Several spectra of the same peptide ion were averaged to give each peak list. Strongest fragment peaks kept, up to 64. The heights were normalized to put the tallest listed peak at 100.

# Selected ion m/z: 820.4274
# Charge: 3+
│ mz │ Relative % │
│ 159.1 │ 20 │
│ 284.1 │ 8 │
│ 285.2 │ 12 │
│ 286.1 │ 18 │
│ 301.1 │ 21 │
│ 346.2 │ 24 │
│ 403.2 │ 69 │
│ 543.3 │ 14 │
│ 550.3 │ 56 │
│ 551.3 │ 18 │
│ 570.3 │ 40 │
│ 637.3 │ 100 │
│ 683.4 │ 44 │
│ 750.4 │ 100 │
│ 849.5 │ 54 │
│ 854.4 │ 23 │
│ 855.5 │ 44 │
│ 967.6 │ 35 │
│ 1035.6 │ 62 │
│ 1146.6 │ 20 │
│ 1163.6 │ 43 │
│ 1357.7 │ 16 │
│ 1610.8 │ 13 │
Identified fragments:
346.2  y3 +GNR
403.2  y4 +G
550.3  y5 +F
637.3  y6 +S
750.4  y7 +L
849.5  y8 +V
1035.6  y10 +GE
1163.6  y11 +Q
570.3  b5
286.1  b5++
683.4  b6 +L
854.4  b8 +GN
967.6  b9 +L
1610.8  b15
855.5  b16++ +V
1146.6  y11-NH3
159.1  imm. W
551.3  y5 13C
Peptide candidates: {"AVWNVLGNLSEIQGEVLSFGGNR": "near certain, 99%"}
Modifications: none; Chemical formula: C109H171N31O34; Calculated monoisotopic mass: 2458.2605 Da; Intensity explained: 92%; Protein match: BAG family molecular chaperone regulator 5 (Bag5, Q5QJC9); Order not shown by the fragments: A1-V5, G7-N8, S10-I12, G14-E15, G21-R23

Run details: The sample under study is from Rattus norvegicus. Fragmentation by CID. Fragment masses are of low resolution, good to about 0.5 m/z.